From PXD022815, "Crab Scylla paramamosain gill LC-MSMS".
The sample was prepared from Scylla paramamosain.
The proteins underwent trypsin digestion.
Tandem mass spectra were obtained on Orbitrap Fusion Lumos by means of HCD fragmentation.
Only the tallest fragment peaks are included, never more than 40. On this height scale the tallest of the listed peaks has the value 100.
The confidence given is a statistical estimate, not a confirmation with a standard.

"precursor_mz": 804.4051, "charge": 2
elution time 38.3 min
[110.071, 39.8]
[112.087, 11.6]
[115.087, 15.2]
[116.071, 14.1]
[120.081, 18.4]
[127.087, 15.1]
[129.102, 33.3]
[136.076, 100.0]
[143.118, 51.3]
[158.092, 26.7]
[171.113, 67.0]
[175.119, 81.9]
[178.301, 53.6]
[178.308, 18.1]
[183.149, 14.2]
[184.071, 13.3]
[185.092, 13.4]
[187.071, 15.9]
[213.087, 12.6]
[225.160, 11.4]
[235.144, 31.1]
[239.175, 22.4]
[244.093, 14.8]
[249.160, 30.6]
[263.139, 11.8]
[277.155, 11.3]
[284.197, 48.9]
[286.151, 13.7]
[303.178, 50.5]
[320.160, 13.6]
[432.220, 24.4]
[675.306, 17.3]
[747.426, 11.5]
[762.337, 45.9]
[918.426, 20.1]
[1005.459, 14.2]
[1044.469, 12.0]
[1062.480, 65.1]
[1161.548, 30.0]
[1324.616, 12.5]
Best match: GLLYVGSGVSGGEEGAR
Match probability: 99%
Modified residues: none
Error: +0.3 ppm
Matched intensity: 73%
From protein: 6-phosphogluconate dehydrogenase, decarboxylating (O3P69_002561, A0AAW0UMH9)
Protein's organism: Scylla paramamosain
Measured neutral mass: 1606.796 Da
Fragment annotation:
y1	175.119
y3	303.178
y4	432.220
y7	675.306
y8	762.337
y10	918.426
y11	1005.459
y12	1062.480
y13	1161.548
y14	1324.616
b2	171.113
b3	284.197
y1-NH3	158.092
y3-NH3	286.151
y12-H2O	1044.469
a2	143.118
int GE	187.071
int YV-CO	235.144
int GGE	244.093
int LY-CO	249.160
int YV	263.139
int LY	277.155
int YVG	320.160
R-NH3 immonium	112.087
Y immonium	136.076